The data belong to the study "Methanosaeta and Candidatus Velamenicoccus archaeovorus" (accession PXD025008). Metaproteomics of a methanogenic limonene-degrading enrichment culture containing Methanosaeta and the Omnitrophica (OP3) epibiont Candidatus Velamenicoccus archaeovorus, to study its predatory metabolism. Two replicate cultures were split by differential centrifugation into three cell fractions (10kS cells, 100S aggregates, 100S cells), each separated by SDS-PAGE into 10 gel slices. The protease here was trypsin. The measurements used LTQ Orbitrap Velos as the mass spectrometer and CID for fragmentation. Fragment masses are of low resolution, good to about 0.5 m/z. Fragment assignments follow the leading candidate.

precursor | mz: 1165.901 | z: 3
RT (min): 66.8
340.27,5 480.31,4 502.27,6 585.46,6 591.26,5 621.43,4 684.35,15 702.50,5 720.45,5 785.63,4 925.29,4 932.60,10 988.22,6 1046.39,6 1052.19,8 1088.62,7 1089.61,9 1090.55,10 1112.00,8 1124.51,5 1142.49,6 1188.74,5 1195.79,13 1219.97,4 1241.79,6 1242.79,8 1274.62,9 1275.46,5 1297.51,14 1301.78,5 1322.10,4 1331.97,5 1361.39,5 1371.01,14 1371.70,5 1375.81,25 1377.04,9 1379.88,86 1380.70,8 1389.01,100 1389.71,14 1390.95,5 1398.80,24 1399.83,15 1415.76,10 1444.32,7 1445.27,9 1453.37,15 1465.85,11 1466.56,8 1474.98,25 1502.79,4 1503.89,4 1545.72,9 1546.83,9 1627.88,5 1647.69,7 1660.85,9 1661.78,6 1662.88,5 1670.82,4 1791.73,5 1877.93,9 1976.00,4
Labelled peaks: 591.26 y6; 621.43 a6; 702.50 b7-H2O; 720.45 b7; 932.60 b9; 1046.39 b11; 1052.19 b22-H2O++; 1088.62 y11; 1195.79 b24-H2O++; 1274.62 y12; 1275.46 y12 isotope; 1297.51 b26++; 1361.39 b27++; 1371.70 b14-H2O; 1375.81 y13; 1379.88 y28-H2O++; 1389.01 y28++; 1389.71 b14; 1444.32 b29-H2O++; 1453.37 b29++; 1465.85 y30-H2O++; 1474.98 y30++; 1503.89 b15; 1647.69 b17; 1660.85 y16; 1661.78 y16 isotope; 1976.00 y20-NH3
Peptide candidates: {"SFITVTAPN[+0.9840]GGETINSGSTATITWNAQAIDGNTGK": "90%"}
Mods: deamidation on N9 | Molecular formula: C149H235N41O56 | Monoisotopic mass: 3494.6801 Da | Measured neutral mass: 3494.681 Da | Stretches of unproven order: S1-V5, T6-A7, P8-N9, E12-I14, S16-G17, S18-T19, A20-I22, N25-A26, A28-I29, D30-K35